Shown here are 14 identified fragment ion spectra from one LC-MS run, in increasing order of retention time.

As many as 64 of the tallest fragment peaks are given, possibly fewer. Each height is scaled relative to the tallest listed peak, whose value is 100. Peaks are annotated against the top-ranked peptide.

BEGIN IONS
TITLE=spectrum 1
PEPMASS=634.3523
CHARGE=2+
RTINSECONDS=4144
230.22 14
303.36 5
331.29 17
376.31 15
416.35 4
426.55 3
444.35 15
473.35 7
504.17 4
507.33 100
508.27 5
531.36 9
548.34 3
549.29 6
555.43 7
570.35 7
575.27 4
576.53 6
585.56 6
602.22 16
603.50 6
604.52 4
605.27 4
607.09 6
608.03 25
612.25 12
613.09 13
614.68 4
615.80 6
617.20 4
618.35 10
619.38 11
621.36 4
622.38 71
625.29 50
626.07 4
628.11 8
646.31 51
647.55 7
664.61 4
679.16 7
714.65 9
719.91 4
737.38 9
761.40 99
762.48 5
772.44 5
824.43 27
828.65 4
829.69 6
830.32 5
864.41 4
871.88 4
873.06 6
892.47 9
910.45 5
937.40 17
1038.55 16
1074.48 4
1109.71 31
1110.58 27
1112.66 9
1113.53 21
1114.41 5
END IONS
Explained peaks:
- a1, 303.36
- b1, 331.29
- y1, 376.31
- a2, 416.35
- b2, 444.35
- y2, 507.33
- y2 isotope, 508.27
- b3, 531.36
- y3-NH3, 605.27
- a4, 618.35
- y3, 622.38
- parent-H2O++, 625.29
- b4, 646.31
- y4, 737.38
- b5, 761.40
- b5 isotope, 762.48
- y5, 824.43
- a6, 864.41
- b6, 892.47
- y6, 937.40
Top hit: [+229.1629]-TISDDMK[+229.1629]
Est. probability: 0.99
Modified residues: a TMT 6/10/11-plex tag on the N-terminus and a TMT 6/10/11-plex tag on K7
Theoretical neutral mass: 1266.6895 Da
Organism: Paratrimastix pyriformis

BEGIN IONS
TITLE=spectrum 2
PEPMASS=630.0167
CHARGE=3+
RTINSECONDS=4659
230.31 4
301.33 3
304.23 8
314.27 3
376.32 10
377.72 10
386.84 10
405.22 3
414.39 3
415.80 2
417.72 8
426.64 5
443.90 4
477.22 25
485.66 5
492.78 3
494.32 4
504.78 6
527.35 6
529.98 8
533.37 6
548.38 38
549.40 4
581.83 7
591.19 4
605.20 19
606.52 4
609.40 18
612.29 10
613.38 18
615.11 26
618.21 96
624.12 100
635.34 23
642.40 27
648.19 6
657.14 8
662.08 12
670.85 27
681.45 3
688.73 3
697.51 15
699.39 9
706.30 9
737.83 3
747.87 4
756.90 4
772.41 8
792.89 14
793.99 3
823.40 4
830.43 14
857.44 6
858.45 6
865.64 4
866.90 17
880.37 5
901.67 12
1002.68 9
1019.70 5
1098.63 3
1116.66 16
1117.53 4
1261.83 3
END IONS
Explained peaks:
- b1, 301.33
- y1, 376.32
- y5++, 386.84
- b2, 414.39
- y6++, 443.90
- y2, 477.22
- y7++, 494.32
- b3, 527.35
- y8++, 529.98
- y3, 548.38
- y3 isotope, 549.40
- y10-H2O++, 615.11
- b10-H2O++ or y4-NH3, 618.21
- y4, 635.34
- b4, 642.40
- b11-H2O++, 662.08
- b11++, 670.85
- b12-H2O++, 697.51
- b5, 699.39
- b12++, 706.30
- y12++, 737.83
- b13++, 756.90
- y5, 772.41
- b6, 830.43
- b7, 901.67
- b8, 1002.68
- b9-H2O, 1098.63
- b9, 1116.66
- b9 isotope, 1117.53
Top hit: [+229.1629]-ALLDGMATNHSATK[+229.1629]
Est. probability: 0.99
Modified residues: a TMT 6/10/11-plex tag on the N-terminus and a TMT 6/10/11-plex tag on K14
Theoretical neutral mass: 1887.0290 Da
Organism: Paratrimastix pyriformis

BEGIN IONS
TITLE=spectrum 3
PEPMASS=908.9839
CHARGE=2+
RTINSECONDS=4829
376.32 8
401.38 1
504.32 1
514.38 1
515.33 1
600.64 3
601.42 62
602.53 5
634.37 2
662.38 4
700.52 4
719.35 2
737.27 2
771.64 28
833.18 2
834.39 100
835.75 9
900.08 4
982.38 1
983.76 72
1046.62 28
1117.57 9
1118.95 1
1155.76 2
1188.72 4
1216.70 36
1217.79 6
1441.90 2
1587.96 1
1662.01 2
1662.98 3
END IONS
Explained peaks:
- y1, 376.32
- b3, 401.38
- y2, 504.32
- b5, 515.33
- y3, 601.42
- y3 isotope, 602.53
- b6, 662.38
- y4, 700.52
- b7, 719.35
- y13++, 737.27
- y5, 771.64
- b8, 834.39
- parent-H2O++, 900.08
- y7, 983.76
- b10, 1046.62
- b11, 1117.57
- y9, 1155.76
- a12, 1188.72
- b12, 1216.70
- b12 isotope, 1217.79
Top hit: [+229.1629]-GGGGGFGDPDAVPQK[+229.1629]
Est. probability: 0.99
Modified residues: a TMT 6/10/11-plex tag on the N-terminus and a TMT 6/10/11-plex tag on K15
Theoretical neutral mass: 1815.9521 Da
Organism: Paratrimastix pyriformis

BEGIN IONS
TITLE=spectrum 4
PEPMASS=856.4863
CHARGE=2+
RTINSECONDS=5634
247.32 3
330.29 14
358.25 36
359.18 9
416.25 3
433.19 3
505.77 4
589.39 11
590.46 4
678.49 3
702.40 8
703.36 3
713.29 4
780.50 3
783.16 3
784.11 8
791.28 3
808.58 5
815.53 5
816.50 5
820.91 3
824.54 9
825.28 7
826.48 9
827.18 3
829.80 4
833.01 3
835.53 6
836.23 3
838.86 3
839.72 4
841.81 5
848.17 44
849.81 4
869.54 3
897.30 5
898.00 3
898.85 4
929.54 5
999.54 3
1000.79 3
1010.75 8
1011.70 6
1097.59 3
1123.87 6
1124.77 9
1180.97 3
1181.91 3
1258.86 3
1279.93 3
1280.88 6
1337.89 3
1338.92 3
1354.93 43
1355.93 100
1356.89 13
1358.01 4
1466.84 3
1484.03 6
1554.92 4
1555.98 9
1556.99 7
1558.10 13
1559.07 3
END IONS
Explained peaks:
- a1, 330.29
- b1, 358.25
- b1 isotope, 359.18
- y5-NH3, 416.25
- y5, 433.19
- y7, 589.39
- y7 isotope, 590.46
- y8, 702.40
- y8 isotope, 703.36
- b5, 713.29
- y9, 815.53
- a7, 869.54
- y11, 999.54
- b8, 1010.75
- b8 isotope, 1011.70
- b9, 1123.87
- b11, 1279.93
- y15-NH3, 1337.89
- y15-NH3 isotope, 1338.92
- y15, 1354.93
Top hit: [+229.1629]-QPSGNALLLGVGGSGR
Est. probability: 0.99
Modified residues: a TMT 6/10/11-plex tag on the N-terminus
Theoretical neutral mass: 1710.9580 Da
Organism: Paratrimastix pyriformis

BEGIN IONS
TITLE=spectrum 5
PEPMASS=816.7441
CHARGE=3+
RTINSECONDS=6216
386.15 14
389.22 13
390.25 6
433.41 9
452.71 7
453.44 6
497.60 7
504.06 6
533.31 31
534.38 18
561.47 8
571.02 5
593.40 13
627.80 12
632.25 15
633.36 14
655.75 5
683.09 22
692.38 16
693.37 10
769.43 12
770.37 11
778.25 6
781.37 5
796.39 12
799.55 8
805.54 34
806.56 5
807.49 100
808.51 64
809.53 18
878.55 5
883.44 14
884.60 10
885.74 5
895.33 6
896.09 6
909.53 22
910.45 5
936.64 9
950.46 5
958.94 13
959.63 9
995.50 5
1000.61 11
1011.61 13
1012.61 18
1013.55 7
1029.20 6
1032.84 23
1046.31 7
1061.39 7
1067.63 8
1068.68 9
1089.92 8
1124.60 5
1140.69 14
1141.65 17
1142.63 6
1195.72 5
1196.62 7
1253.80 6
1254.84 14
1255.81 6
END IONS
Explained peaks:
- y4, 386.15
- y5, 533.31
- y10++, 571.02
- b3, 593.40
- y11++, 627.80
- y6, 632.25
- b4, 692.38
- y7, 769.43
- b5, 807.49
- b5 isotope, 808.51
- y8, 883.44
- b14++, 958.94
- y9, 1011.61
- b7, 1067.63
- y10, 1140.69
- b8, 1195.72
- y11, 1253.80
Top hit: [+229.1629]-EAYVDPYQLEQNHVFGGPR
Est. probability: 0.99
Modified residues: a TMT 6/10/11-plex tag on the N-terminus
Theoretical neutral mass: 2447.2073 Da
Organism: Paratrimastix pyriformis

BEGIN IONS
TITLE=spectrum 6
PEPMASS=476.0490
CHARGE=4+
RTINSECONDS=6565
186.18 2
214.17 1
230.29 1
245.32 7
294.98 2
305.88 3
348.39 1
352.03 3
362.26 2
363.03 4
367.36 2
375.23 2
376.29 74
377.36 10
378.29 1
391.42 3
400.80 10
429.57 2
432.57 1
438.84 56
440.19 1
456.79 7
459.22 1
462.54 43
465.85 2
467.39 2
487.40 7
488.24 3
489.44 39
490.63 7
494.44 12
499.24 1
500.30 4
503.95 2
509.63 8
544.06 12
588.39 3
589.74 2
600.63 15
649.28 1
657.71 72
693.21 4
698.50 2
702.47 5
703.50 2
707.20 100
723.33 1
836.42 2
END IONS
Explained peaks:
- y2++, 245.32
- y3++, 294.98
- b3++, 305.88
- y4++, 352.03
- y1, 376.29
- y1 isotope, 377.36
- b8+++, 400.80
- b9+++, 438.84
- b6++, 487.40
- y2, 489.44
- y2 isotope, 490.63
- b7++, 544.06
- y3, 588.39
- b8++, 600.63
- b9++, 657.71
- y4, 702.47
- y4 isotope, 703.50
- b10++, 707.20
- b5, 836.42
Top hit: [+229.1629]-HENIIHLLNVLK[+229.1629]
Est. probability: 0.99
Modified residues: a TMT 6/10/11-plex tag on the N-terminus and a TMT 6/10/11-plex tag on K12
Theoretical neutral mass: 1900.1664 Da
Organism: Paratrimastix pyriformis

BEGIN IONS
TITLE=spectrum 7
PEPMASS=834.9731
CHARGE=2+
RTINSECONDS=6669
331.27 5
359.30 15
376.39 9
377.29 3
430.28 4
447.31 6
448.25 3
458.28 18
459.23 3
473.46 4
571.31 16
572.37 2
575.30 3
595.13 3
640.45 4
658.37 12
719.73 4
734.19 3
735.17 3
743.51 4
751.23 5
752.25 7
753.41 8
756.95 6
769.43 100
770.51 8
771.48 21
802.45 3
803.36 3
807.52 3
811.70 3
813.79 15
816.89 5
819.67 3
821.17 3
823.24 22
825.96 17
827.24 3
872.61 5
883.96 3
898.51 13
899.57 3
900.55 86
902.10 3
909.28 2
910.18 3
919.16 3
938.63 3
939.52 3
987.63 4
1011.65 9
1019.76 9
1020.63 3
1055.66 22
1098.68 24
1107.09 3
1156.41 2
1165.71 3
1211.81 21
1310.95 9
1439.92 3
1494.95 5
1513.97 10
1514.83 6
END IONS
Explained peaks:
- a1, 331.27
- b1, 359.30
- y7-H2O++, 376.39
- a2, 430.28
- b2, 458.28
- b2 isotope, 459.23
- b3, 571.31
- b3 isotope, 572.37
- y5, 575.30
- b4-H2O, 640.45
- b4, 658.37
- a5, 743.51
- b5-H2O, 753.41
- y7, 769.43
- y7 isotope, 770.51
- b5, 771.48
- parent-H2O++, 825.96
- a6, 872.61
- y8, 898.51
- y8 isotope, 899.57
- b6, 900.55
- y9, 1011.65
- y10, 1098.68
- b9, 1165.71
- y11, 1211.81
- y12, 1310.95
- b12, 1494.95
Top hit: [+229.1629]-EVLSLEPPASLER
Est. probability: 0.99
Modified residues: a TMT 6/10/11-plex tag on the N-terminus
Theoretical neutral mass: 1667.9297 Da
Organism: Paratrimastix pyriformis

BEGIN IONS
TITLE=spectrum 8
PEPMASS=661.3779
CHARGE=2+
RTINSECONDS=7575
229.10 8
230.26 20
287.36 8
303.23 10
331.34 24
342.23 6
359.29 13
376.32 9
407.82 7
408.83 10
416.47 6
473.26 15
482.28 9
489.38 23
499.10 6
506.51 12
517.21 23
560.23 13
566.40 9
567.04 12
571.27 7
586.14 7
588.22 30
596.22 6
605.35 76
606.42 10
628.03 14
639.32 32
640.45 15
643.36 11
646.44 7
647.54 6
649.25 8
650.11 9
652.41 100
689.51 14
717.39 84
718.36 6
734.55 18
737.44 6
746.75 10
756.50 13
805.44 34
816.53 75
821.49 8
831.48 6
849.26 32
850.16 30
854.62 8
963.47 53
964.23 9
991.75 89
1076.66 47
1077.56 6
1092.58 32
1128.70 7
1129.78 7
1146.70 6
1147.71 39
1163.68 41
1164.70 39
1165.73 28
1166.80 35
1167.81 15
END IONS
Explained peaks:
- y2-NH3, 229.10
- a1 or y5++, 303.23
- b1, 331.34
- y3-NH3, 342.23
- y3, 359.29
- a2, 489.38
- y4, 506.51
- b2, 517.21
- a3, 560.23
- b3, 588.22
- y5, 605.35
- y5 isotope, 606.42
- parent-H2O++, 652.41
- b4, 717.39
- b4 isotope, 718.36
- y6, 734.55
- y7, 805.44
- b5, 816.53
- b6, 963.47
- y8, 991.75
- b7, 1076.66
- b7 isotope, 1077.56
- b8-H2O, 1129.78
- b8, 1147.71
Top hit: [+229.1629]-TWAEVFLAR
Est. probability: 0.99
Modified residues: a TMT 6/10/11-plex tag on the N-terminus
Theoretical neutral mass: 1320.7393 Da
Organism: Paratrimastix pyriformis

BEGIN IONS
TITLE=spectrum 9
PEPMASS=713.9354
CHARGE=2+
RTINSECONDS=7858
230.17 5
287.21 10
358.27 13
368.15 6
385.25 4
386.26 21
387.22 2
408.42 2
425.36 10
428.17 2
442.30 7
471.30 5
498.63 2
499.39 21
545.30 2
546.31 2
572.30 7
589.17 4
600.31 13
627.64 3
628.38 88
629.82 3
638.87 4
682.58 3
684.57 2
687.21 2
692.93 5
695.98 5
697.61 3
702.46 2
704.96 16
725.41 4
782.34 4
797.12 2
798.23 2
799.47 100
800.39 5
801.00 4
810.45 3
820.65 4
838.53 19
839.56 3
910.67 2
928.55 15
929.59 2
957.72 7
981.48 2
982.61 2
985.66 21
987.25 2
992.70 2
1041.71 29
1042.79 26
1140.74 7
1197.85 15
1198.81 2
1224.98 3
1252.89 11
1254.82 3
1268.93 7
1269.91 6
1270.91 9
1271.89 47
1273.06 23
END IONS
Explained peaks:
- b1, 287.21
- a2, 358.27
- y3, 385.25
- b2, 386.26
- b2 isotope, 387.22
- y4-NH3, 425.36
- y4, 442.30
- a3, 471.30
- b3, 499.39
- y5-NH3, 572.30
- a4, 600.31
- b4, 628.38
- y6, 702.46
- parent-H2O++, 704.96
- b5, 725.41
- y7, 799.47
- y7 isotope, 800.39
- b6-H2O, 820.65
- b6, 838.53
- b6 isotope, 839.56
- y8-H2O, 910.67
- y8, 928.55
- y8 isotope, 929.59
- a7, 957.72
- b7, 985.66
- y9, 1041.71
- y10, 1140.74
- b10, 1252.89
Top hit: [+229.1629]-GVLEPLFGPIR
Est. probability: 0.99
Modified residues: a TMT 6/10/11-plex tag on the N-terminus
Theoretical neutral mass: 1425.8547 Da
Organism: Paratrimastix pyriformis

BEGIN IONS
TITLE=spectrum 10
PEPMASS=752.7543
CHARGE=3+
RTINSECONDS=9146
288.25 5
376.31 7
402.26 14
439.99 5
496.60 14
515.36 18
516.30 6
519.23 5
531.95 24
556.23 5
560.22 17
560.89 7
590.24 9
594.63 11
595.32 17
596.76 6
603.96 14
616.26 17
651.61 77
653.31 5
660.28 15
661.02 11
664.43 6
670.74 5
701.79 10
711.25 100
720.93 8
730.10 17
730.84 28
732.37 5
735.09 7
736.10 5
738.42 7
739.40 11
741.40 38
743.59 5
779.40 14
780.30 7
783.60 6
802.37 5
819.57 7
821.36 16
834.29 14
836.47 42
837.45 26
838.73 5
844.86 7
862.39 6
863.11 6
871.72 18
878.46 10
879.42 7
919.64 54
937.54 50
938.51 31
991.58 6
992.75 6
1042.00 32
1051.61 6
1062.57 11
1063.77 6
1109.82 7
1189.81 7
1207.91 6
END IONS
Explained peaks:
- y2, 288.25
- y3, 402.26
- y4, 515.36
- y4 isotope, 516.30
- b8++, 531.95
- b9++ or y10-H2O++, 560.22
- b10-H2O++ or b10-NH3++, 595.32
- b10++, 603.96
- y5, 616.26
- b11-H2O++, 651.61
- b11++, 660.28
- b12++, 711.25
- b13++, 739.40
- y6, 779.40
- y6 isotope, 780.30
- b14++, 821.36
- y7, 836.47
- y7 isotope, 837.45
- b15++, 871.72
- b6, 878.46
- y8, 937.54
- y8 isotope, 938.51
- b7, 991.58
- b18++, 1042.00
- b8, 1062.57
- b8 isotope, 1063.77
Top hit: [+229.1629]-DIYSGLIAGSITGYTLNIR
Est. probability: 0.99
Modified residues: a TMT 6/10/11-plex tag on the N-terminus
Theoretical neutral mass: 2255.2364 Da
Organism: Paratrimastix pyriformis

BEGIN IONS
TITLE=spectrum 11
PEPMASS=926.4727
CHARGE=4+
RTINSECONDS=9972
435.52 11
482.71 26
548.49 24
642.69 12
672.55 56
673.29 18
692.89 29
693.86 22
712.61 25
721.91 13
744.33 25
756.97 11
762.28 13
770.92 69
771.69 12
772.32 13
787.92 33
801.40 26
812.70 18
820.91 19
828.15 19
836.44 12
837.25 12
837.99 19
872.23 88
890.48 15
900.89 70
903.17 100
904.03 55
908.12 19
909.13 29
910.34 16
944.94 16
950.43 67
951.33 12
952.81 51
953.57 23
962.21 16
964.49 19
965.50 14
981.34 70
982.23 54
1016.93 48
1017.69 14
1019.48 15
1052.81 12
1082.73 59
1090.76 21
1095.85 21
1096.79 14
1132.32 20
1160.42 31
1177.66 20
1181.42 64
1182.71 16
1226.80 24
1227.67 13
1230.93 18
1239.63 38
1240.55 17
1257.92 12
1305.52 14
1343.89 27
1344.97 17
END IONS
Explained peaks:
- y3, 435.52
- y4, 548.49
- b5, 744.33
- b6, 801.40
- y7, 890.48
- b16++, 900.89
- y16++, 903.17
- b17++, 950.43
- y17++, 952.81
- b7, 964.49
- b7 isotope, 965.50
- y18++, 981.34
- y19++, 1016.93
- y22++, 1160.42
- b9, 1226.80
- b9 isotope, 1227.67
- y24++, 1239.63
- b23++, 1257.92
- y12, 1343.89
- y12 isotope, 1344.97
Top hit: [+229.1629]-DQSAIGYMMGTGVMAGVPHQVPGDLANDILFLR
Est. probability: 0.99
Modified residues: a TMT 6/10/11-plex tag on the N-terminus
Theoretical neutral mass: 3701.8571 Da
Organism: Paratrimastix pyriformis

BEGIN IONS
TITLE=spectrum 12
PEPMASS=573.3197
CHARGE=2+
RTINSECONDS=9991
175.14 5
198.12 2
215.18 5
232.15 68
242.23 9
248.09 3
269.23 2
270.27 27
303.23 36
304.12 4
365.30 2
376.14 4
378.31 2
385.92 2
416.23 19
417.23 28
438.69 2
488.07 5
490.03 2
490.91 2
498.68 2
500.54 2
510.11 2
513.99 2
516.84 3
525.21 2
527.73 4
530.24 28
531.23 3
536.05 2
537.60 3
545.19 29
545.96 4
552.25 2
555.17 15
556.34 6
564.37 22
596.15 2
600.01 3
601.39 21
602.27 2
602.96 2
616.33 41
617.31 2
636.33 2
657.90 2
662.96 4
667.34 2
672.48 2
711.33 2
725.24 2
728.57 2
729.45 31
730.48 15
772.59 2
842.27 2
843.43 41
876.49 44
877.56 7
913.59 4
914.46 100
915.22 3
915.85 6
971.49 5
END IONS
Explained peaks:
- y1, 175.14
- y2-NH3, 215.18
- y2, 232.15
- a3, 242.23
- b3, 270.27
- y3, 303.23
- y4, 416.23
- b4, 417.23
- y10++, 516.84
- b5, 530.24
- b5 isotope, 531.23
- y5, 545.19
- parent-H2O++, 564.37
- b6, 601.39
- b6 isotope, 602.27
- y6, 616.33
- y6 isotope, 617.31
- y7, 729.45
- y7 isotope, 730.48
- b8, 843.43
- y8, 876.49
- y8 isotope, 877.56
- b9, 914.46
- b10, 971.49
Top hit: [+42.0106]-AGVFLAELAGR
Est. probability: 0.99
Modified residues: acetylation on the N-terminus
Theoretical neutral mass: 1144.6241 Da

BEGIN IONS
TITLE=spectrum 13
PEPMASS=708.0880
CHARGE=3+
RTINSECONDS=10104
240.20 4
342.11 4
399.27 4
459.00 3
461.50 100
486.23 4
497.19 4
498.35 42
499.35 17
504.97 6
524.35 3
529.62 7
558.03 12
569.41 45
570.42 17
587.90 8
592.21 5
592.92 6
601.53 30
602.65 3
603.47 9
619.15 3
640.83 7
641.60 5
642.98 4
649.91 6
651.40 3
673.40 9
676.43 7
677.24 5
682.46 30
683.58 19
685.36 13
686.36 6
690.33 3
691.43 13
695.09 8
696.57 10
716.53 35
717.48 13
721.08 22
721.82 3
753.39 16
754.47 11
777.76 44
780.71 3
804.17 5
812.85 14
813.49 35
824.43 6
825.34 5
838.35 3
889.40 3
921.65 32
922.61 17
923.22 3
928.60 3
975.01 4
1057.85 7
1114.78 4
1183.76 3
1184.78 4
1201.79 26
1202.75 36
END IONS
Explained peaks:
- y9++, 461.50
- y4, 498.35
- y4 isotope, 499.35
- y10++, 504.97
- y11-H2O++, 524.35
- b8++, 558.03
- y5, 569.41
- y5 isotope, 570.42
- b9++, 601.53
- b3, 603.47
- b10++, 649.91
- b11-H2O++, 676.43
- y6, 682.46
- b11++, 685.36
- b4, 716.53
- b4 isotope, 717.48
- b12++, 721.08
- y7, 753.39
- b13++, 777.76
- b14++, 812.85
- y9, 921.65
- y9 isotope, 922.61
- b6, 928.60
- b8, 1114.78
- b9-H2O, 1183.76
- b9, 1201.79
Top hit: [+229.1629]-LLFLPDEGSPAAIAPLLR
Est. probability: 0.99
Modified residues: a TMT 6/10/11-plex tag on the N-terminus
Theoretical neutral mass: 2121.2401 Da
Organism: Paratrimastix pyriformis

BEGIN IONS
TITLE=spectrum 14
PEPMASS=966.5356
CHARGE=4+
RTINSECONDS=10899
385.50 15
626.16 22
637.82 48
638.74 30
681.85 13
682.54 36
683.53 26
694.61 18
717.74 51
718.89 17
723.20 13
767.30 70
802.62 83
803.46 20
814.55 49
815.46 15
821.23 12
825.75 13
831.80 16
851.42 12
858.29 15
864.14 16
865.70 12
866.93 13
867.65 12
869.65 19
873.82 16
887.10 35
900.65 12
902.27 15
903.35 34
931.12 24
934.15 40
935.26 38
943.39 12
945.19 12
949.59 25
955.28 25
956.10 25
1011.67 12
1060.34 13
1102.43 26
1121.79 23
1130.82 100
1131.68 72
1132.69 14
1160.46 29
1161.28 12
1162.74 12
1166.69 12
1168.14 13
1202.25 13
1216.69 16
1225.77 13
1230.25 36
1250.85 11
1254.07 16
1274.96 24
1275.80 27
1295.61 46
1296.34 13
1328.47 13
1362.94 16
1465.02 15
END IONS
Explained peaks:
- y3, 385.50
- y13++, 637.82
- y14++, 694.61
- b13++, 717.74
- b14++, 767.30
- b6, 814.55
- b6 isotope, 815.46
- y19++, 902.27
- y23++, 1102.43
- b9, 1121.79
- y24++, 1130.82
- y13, 1274.96
- b26++, 1295.61
- b12, 1362.94
- b30++, 1465.02
Top hit: [+229.1629]-SVALTLPPLAGLAVAGAEAEGEASALPGNAPDPAGLPLR
Est. probability: 0.90
Modified residues: a TMT 6/10/11-plex tag on the N-terminus
Theoretical neutral mass: 3862.1043 Da
Organism: Paratrimastix pyriformis

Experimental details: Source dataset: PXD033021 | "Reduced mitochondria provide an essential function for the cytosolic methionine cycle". The specimen is from Paratrimastix pyriformis. The sample: material: cells; tmt channels: differential centrifugation subcellular fractions (LOPIT). Digestion protease: trypsin. The measurements used Orbitrap Fusion as the mass spectrometer and CID for fragmentation. Fragment masses are of low resolution, good to about 0.5 m/z.